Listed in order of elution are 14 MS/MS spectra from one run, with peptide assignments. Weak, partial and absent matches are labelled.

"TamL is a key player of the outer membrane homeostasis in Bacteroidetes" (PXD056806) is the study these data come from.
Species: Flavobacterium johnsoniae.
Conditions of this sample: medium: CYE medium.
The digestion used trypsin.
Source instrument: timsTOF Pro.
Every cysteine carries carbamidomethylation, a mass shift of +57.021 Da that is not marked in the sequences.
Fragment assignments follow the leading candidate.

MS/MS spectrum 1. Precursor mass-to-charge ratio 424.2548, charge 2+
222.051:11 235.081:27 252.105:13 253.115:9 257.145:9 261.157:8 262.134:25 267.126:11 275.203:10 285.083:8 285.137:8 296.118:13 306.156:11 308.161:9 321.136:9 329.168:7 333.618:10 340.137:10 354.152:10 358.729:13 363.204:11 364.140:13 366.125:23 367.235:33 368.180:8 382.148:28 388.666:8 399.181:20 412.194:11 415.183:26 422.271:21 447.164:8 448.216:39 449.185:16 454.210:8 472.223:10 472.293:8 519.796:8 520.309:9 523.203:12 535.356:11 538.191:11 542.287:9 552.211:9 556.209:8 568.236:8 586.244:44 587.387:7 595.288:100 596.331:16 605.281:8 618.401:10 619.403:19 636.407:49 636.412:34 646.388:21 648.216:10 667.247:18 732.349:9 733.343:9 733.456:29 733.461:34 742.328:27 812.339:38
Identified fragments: y2 +KK 275.20, y3 +F 422.27, y4 +L 535.36, y5 +T 636.41, y6 +P 733.46, y6^2 367.24, y5-H2O 618.40
Assignment: GGPTLFKK
Match probability: 85%
Bonds covered: 5 of 7

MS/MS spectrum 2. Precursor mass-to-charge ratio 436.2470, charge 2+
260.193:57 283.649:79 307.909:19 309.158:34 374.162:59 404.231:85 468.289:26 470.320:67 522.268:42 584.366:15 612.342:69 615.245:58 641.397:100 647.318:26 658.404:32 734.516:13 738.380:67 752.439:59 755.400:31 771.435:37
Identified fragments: y2 +LK 260.19, y5 +NPI 584.37, y6 +G 641.40, y7-H2O 752.44
Assignment: TEGNPILK
Match probability: 70%

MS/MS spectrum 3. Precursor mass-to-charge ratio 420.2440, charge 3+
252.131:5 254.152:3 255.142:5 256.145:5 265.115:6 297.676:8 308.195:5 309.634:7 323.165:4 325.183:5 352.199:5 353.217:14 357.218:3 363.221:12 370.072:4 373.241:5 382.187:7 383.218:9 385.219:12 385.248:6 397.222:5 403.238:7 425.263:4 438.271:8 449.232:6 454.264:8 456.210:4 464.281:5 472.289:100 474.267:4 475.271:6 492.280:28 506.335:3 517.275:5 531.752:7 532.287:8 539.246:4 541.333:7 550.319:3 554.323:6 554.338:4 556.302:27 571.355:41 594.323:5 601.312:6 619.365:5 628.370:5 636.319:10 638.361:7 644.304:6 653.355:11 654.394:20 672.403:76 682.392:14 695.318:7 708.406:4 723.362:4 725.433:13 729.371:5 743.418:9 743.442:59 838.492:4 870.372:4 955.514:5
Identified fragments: none made
Assignment: not identified

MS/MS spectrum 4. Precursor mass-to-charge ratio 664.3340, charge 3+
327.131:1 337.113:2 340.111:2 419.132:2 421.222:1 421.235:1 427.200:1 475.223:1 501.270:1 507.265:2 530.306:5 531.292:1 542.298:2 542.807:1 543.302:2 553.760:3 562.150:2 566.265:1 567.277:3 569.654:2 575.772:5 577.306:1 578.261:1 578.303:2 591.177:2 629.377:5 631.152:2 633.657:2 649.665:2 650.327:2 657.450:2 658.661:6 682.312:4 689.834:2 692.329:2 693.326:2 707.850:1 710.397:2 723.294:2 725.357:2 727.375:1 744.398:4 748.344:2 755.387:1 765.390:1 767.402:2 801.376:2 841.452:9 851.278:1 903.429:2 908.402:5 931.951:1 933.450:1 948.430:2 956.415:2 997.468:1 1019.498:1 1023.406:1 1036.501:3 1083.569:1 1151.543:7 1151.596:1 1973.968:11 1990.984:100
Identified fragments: none made
Assignment: unknown

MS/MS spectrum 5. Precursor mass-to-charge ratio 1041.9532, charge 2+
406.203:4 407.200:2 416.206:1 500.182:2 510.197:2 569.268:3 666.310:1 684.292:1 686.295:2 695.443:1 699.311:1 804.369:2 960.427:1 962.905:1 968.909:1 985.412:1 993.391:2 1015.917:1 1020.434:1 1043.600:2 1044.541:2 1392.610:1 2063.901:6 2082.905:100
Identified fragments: none made
Assignment: none found

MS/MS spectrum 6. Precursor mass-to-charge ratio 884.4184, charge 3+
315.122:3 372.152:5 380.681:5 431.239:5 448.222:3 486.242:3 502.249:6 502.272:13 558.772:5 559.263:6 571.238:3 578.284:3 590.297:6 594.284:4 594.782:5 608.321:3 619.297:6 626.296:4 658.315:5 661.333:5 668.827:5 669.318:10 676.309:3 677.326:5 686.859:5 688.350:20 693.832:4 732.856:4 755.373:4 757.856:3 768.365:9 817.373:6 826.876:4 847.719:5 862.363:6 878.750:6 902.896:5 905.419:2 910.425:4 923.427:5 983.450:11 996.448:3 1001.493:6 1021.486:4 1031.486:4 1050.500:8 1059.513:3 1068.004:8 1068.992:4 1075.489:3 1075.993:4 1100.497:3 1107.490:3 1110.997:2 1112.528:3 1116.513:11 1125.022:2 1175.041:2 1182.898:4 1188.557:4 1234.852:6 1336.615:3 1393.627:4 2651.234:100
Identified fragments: none made
Assignment: no reliable match

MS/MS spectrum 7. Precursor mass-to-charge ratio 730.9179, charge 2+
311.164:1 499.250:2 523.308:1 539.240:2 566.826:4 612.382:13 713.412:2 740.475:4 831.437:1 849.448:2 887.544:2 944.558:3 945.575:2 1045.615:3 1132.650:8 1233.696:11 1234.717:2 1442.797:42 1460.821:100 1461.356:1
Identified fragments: none made
Assignment: not identified

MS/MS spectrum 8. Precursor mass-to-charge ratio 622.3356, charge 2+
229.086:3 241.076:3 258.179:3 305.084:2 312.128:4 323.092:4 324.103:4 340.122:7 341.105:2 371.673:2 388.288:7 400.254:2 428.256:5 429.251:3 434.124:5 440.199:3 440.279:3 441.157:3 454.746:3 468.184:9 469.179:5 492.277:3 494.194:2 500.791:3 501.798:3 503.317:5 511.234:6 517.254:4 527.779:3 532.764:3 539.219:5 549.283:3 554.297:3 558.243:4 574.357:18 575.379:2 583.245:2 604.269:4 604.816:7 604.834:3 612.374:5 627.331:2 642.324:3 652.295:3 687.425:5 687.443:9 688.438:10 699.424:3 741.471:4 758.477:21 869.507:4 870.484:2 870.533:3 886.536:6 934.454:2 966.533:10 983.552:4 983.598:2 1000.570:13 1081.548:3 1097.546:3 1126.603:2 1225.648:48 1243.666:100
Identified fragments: none made
Assignment: unassigned

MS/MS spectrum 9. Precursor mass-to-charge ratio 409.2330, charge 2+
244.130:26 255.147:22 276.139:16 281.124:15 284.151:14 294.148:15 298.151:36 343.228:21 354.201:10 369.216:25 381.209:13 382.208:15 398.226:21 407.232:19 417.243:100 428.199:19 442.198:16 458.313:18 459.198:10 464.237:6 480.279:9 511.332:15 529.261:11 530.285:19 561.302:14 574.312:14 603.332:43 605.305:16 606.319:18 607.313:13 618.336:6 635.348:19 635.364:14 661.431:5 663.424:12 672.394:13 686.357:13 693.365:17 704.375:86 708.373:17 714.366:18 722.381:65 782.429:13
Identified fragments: none made
Assignment: unidentified

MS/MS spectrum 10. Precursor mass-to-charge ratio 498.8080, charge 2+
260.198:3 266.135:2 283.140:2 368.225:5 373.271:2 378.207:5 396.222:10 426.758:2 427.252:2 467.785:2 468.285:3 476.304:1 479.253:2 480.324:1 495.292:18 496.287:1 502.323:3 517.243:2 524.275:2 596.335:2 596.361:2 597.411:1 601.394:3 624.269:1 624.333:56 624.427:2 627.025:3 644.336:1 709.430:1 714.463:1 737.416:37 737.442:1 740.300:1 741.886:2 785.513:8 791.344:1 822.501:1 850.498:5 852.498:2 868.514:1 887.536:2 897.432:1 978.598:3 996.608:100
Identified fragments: none made
Assignment: unknown

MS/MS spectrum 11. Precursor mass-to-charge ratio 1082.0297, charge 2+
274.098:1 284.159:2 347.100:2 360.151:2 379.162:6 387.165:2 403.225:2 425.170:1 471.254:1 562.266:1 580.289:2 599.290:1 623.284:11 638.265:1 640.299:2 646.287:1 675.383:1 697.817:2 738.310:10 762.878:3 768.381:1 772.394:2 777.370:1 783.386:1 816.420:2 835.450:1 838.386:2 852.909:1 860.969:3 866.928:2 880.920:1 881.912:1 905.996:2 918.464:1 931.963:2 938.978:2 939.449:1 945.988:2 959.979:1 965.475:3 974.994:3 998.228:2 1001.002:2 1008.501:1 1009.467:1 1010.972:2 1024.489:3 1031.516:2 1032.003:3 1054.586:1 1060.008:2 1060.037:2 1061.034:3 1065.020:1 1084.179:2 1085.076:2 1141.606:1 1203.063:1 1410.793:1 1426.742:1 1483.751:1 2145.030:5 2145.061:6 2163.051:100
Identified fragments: none made
Assignment: unidentified

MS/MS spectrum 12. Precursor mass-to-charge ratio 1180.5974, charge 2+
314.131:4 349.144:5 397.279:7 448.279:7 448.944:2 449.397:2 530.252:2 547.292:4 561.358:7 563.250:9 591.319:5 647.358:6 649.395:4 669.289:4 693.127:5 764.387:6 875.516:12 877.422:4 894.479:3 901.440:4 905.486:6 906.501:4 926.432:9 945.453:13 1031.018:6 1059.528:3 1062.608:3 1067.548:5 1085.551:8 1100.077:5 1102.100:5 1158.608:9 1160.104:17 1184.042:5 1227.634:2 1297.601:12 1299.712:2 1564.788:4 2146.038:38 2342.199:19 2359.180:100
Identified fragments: none made
Assignment: no reliable match

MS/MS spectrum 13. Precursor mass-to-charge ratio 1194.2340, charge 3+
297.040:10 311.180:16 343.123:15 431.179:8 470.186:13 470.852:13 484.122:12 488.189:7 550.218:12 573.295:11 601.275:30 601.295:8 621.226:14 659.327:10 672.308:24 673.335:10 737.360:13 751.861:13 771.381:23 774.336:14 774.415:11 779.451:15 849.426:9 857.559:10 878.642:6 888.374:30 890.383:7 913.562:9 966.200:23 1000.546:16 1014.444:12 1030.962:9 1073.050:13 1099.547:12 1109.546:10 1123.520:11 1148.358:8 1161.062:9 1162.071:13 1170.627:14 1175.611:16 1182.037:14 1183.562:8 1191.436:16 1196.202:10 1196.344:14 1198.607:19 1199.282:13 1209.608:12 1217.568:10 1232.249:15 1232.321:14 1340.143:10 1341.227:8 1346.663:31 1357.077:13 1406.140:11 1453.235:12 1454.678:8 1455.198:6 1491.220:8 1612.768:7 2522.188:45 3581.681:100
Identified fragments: none made
Assignment: unknown

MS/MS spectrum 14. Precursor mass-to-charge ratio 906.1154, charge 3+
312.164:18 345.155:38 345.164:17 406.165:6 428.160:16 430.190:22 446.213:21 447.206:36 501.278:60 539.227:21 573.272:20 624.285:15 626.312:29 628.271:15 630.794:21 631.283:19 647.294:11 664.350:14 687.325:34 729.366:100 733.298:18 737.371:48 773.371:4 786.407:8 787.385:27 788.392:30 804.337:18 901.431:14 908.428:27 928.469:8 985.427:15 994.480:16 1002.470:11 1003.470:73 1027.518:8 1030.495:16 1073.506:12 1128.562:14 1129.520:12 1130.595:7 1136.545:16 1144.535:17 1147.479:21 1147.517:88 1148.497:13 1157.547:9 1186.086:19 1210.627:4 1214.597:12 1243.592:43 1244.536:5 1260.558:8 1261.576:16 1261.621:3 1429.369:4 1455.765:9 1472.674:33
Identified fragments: none made
Assignment: no confident match
Seems to contain ions of: NMVTGAAQMDGAILVVAATDGPMPQTR, charge 3, m/z 905.78; its peaks: y4 501.28, y6 729.37, y9 1002.47, y10 1073.51, y11 1144.54, b12 1147.48, y14 1455.77